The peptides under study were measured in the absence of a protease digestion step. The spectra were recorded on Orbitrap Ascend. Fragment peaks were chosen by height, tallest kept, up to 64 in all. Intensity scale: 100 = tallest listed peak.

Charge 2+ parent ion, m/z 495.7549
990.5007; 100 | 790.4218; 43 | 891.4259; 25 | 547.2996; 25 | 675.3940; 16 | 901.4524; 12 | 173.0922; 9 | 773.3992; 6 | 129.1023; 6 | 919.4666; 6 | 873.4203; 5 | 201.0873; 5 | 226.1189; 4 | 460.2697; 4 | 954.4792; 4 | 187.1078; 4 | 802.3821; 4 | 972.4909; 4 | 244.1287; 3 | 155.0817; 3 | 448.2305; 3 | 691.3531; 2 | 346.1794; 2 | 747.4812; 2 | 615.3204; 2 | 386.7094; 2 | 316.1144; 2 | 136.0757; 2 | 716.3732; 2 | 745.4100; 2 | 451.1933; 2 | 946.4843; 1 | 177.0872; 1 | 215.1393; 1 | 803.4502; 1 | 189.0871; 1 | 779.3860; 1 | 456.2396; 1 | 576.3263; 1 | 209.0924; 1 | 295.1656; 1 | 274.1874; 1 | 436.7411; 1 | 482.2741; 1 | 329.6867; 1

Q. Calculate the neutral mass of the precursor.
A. Applying (m/z − 1.00728) × 2 yields 989.495 Da.

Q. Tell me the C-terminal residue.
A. Residue: valine (V).

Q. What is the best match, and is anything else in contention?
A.
#1 AEDKSWRV - 99%

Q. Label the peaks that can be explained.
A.
a2 173.0922
b2 201.0873
int. DK 244.1287
y2 274.1874
b3 316.1144
y5-NH3++ 329.6867
y6-H2O++ 386.7094
y3 460.2697
y4 547.2996
y5 675.3940
y6-NH3 773.3992
y6 790.4218
b7 873.4203
y7-H2O 901.4524
y7 919.4666
precursor 990.5007